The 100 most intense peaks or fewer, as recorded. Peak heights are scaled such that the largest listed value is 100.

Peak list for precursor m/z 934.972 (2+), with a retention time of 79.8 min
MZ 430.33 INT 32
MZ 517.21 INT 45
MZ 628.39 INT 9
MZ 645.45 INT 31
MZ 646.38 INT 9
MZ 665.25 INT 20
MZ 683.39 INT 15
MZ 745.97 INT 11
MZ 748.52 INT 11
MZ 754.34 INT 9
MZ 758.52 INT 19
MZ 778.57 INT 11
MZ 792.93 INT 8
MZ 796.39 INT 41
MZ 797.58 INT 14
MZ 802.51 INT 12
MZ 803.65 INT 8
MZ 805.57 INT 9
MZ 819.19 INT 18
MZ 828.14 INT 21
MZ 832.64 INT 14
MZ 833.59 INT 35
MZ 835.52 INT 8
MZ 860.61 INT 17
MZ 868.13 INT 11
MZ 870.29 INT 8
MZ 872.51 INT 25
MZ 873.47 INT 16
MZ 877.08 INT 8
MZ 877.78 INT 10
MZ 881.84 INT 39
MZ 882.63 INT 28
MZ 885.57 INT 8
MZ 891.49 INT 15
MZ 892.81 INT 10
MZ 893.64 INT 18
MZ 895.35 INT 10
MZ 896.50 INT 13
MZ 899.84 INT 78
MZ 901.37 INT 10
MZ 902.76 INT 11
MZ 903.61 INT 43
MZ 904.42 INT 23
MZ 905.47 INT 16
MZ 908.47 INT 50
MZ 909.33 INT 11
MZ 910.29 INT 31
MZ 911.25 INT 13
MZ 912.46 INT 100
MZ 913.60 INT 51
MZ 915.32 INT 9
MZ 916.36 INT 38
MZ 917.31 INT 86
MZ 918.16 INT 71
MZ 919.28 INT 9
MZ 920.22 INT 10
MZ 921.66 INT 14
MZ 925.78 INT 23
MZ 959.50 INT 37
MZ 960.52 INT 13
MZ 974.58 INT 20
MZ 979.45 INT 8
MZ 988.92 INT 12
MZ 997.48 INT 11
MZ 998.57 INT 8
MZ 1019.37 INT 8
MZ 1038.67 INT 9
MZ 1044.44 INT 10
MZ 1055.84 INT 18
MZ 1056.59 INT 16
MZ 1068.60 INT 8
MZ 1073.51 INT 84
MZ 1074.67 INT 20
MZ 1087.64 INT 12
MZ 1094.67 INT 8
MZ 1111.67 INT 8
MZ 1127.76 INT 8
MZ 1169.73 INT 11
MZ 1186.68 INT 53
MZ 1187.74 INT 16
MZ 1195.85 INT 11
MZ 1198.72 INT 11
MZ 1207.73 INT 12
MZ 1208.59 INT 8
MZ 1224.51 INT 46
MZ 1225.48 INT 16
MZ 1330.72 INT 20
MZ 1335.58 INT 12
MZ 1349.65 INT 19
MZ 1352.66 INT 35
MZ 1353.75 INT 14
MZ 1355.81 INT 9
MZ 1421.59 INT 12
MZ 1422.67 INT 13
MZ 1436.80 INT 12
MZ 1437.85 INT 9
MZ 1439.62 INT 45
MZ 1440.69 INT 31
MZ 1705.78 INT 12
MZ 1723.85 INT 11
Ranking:
  DVFASYLNSNIQSPSVK (0.99)
Chemical formula: C83H129N21O28; Calculated mass: 1867.9316 Da; Cleavages seen: 12 of 16; Measured neutral mass: 1867.929 Da
Ion assignments: 430.33 is y4, 517.21 is y5, 645.45 is y6, 758.52 is y7, 872.51 is y8, 959.50 is y9, 1073.51 is y10, 1186.68 is y11, 1349.65 is y12, 1436.80 is y13, 754.34 is y14++, 828.14 is y15++, 683.39 is b6, 796.39 is b7, 910.29 is b8, 997.48 is b9, 1111.67 is b10, 1224.51 is b11, 1352.66 is b12, 1439.62 is b13, 665.25 is b6-H2O, 979.45 is b9-H2O, 1094.67 is b10-NH3, 1335.58 is b12-NH3, 1421.59 is b13-H2O, 1422.67 is b13-NH3, 1705.78 is b16-NH3, 646.38 is y6 M+1, 797.58 is b7 M+1, 873.47 is y8 M+1, 911.25 is b8 M+1, 960.52 is y9 M+1, 998.57 is b9 M+1, 1074.67 is y10 M+1, 1187.74 is y11 M+1, 1225.48 is b11 M+1, 1353.75 is b12 M+1, 1437.85 is y13 M+1, 1440.69 is b13 M+1

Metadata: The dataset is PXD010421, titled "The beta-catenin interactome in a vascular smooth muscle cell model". The sample originates from Rattus norvegicus. Sample conditions: strain: A10 (ATCC CRL-1476); material: aortic vascular smooth muscle cells; medium: high glucose DMEM with 10% fetal bovine serum; treatment: anti-beta-catenin antibody pull-down; extract: immunoprecipitate eluate. The protease here was trypsin. Measured on LTQ Orbitrap Elite (CID). Low-resolution MS/MS; allow 0.5 m/z on fragment masses.